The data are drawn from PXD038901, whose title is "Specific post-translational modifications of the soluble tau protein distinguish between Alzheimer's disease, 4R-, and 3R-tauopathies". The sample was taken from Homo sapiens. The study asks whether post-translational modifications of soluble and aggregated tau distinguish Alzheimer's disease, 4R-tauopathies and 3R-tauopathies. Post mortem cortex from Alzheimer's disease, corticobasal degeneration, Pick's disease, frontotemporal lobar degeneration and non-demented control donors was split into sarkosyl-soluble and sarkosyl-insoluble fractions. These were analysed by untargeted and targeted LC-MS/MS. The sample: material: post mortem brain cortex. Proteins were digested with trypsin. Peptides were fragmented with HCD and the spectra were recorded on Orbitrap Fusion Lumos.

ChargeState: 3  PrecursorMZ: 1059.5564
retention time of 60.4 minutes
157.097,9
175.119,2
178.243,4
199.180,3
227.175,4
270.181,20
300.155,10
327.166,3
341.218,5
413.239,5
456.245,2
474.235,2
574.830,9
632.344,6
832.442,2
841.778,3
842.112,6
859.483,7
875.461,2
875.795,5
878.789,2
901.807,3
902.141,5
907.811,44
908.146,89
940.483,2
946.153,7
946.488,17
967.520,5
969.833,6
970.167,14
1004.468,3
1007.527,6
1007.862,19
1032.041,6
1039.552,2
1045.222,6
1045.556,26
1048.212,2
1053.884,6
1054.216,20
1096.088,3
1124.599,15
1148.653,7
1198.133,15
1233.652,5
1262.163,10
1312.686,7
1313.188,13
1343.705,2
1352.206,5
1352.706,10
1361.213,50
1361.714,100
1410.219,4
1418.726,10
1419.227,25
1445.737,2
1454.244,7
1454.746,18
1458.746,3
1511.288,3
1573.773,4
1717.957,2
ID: (+43.01)-LLADPTGAFGKETDLLLDDSLVSIFGNRR (favoured, 80%)
What each peak is:
b1 157.10
y1 175.12
b2 270.18
LAD internal 300.16
PTGA internal 327.17
b3 341.22
b4 456.25
PTGAF internal 474.24
y10++ 574.83
y11++ 632.34
y7-NH3 832.44
y15++ 859.48
y26+++ 946.15
y26+++ isotope 946.49
y17++ 967.52
y27+++ 969.83
y27+++ isotope 970.17
y28+++ 1007.53
y28+++ isotope 1007.86
y18++ 1032.04
p-NH3+++ 1053.88
p-NH3+++ isotope 1054.22
y19++ 1096.09
y20++ 1124.60
y10 1148.65
y21++ 1198.13
y22++ 1233.65
y23++ 1262.16
y24++ 1312.69
y24++ isotope 1313.19
y25-H2O++ 1352.21
y25-NH3++ 1352.71
y25++ 1361.21
y25++ isotope 1361.71
y26-NH3++ 1410.22
y26++ 1418.73
y26++ isotope 1419.23
y27-NH3++ 1445.74
y27++ 1454.24
y27++ isotope 1454.75
y15 1717.96